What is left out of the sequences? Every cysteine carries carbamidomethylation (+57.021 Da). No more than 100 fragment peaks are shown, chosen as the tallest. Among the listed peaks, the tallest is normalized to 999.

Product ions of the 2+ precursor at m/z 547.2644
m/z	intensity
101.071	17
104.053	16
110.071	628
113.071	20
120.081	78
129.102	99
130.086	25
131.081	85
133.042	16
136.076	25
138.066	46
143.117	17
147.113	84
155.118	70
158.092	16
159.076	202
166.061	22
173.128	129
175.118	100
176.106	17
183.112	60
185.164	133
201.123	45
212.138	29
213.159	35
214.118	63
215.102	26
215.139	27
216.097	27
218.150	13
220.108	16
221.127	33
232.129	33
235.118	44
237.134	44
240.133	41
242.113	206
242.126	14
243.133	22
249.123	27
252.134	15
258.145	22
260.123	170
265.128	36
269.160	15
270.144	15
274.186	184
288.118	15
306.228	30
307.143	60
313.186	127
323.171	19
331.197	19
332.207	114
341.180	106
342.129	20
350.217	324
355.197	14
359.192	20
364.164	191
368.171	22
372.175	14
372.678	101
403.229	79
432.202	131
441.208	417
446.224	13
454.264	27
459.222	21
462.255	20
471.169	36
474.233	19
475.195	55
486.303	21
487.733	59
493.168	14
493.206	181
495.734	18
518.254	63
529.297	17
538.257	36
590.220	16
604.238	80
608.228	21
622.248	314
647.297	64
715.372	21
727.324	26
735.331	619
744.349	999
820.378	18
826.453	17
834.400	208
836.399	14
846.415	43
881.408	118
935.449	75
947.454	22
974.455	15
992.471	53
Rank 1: TGTVLEEGCK, secure
Chemical formula: C44H76N12O18S | Calculated monoisotopic mass: 1092.5121 Da | Matched intensity: 38% | Backbone bonds with an ion: 9 of 9 | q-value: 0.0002 | Source protein: Succinate dehydrogenase [ubiquinone] flavoprotein subunit, mitochondrial (LOC116293155, A0A6P8HUS3) | Precursor neutral mass: 1092.514 Da
Fragment annotation:
147.113  y1
307.143  y2
364.164  y3
493.206  y4
622.248  y5
735.331  y6
368.171  y6^2+
834.400  y7
935.449  y8
992.471  y9
159.076  b2
260.123  b3
359.192  b4
129.102  y1-18
130.086  y1-17
475.195  y4-18
604.238  y5-18
459.222  y8-18^2+
974.455  y9-18
487.733  y9-18^2+
242.113  b3-18
341.180  b4-18
454.264  b5-18
131.081  a2
232.129  a3
331.197  a4
538.257  p-18^2+
240.133  internal-GTV-18
258.145  internal-GTV
372.175  internal-LEE
133.042  imm C(cam)

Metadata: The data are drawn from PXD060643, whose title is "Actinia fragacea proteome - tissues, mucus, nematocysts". The biological source of the sample is Actinia fragacea. Conditions of this sample: material: nematocysts; extract: SDT buffer protein extract, trypsin digest. Cleaved with trypsin. Instrument for these spectra: Q Exactive HF.